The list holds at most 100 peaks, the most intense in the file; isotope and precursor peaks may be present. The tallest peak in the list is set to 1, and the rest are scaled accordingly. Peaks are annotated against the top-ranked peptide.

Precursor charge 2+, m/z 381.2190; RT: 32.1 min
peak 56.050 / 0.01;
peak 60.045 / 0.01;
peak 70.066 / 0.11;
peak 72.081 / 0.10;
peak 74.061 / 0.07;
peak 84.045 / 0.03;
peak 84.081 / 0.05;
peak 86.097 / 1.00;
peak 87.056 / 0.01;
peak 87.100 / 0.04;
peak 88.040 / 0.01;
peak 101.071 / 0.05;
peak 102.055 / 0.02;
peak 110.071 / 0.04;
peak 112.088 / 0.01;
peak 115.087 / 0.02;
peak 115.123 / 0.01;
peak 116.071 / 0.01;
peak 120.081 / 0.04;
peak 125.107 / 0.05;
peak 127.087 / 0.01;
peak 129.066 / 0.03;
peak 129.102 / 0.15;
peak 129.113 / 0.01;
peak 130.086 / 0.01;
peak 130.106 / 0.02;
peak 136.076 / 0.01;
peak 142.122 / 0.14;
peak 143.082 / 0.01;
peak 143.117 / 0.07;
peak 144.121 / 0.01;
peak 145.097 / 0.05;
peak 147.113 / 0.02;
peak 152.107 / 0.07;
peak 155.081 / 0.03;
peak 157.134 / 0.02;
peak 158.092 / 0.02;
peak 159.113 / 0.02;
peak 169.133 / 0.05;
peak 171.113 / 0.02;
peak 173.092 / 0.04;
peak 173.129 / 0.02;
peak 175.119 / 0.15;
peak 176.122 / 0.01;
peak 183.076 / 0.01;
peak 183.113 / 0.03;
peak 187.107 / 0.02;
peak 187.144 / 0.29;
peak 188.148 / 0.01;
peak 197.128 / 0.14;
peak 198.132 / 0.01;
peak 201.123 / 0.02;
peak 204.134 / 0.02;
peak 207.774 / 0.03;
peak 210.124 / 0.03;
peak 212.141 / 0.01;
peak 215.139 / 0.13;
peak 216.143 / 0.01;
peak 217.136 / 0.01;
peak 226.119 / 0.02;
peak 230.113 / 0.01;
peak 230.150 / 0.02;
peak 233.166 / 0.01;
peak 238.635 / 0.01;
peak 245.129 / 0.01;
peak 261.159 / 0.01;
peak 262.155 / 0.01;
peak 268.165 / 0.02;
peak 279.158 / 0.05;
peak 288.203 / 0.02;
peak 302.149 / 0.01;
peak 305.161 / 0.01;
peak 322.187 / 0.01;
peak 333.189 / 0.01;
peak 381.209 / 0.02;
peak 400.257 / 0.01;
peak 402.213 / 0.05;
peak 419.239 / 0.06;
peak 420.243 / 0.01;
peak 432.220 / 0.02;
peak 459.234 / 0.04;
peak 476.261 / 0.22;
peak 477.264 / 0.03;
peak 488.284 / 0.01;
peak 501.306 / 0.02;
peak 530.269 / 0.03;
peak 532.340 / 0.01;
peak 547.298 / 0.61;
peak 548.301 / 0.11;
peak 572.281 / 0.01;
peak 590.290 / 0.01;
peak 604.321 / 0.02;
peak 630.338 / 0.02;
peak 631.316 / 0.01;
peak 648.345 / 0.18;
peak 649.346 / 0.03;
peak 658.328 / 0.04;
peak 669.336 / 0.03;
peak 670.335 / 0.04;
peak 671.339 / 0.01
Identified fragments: y1 at 175.119 | y2 at 322.187 | y3 at 419.239 | y4 at 476.261 | y4^2 at 238.635 | y5 at 547.298 | y6 at 648.345 | b2 at 215.139 | y1-17 at 158.092 | y2-17 at 305.161 | y3-17 at 402.213 | y4-17 at 459.234 | y5-17 at 530.269 | y6-18 at 630.338 | y6-17 at 631.316 | b2-18 at 197.128 | b3-18 at 268.165 | a2 at 187.144 | internal AG-28 at 101.071 | internal GP-28 at 127.087 | internal AG at 129.066 | internal TA-28 at 145.097 | internal GP at 155.081 | internal TA at 173.092 | internal AGP at 226.119 | internal TAG at 230.113 | internal PF at 245.129 | internal GPF at 302.149 | immonium P at 70.066 | immonium T at 74.061 | immonium L/I at 86.097 | immonium R-17 at 112.088 | immonium F at 120.081 | immonium R at 129.113 | immonium L/I isotope at 87.100 | y1 isotope at 176.122 | a2 isotope at 188.148 | b2-18 isotope at 198.132 | b2 isotope at 216.143 | y3 isotope at 420.243 | y4 isotope at 477.264 | y5 isotope at 548.301 | y6 isotope at 649.346
Call: LTAGPFR (98%)
Modifications: none | Formula: C35H56N10O9 | Matched intensity: 71% | Taxon: Amycolatopsis mediterranei | Precursor neutral mass: 760.423 Da

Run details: Organism(s): Amycolatopsis mediterranei S699. Recorded for this sample: material: cells. Proteolysis: trypsin. Mass spectrometer used: Q Exactive.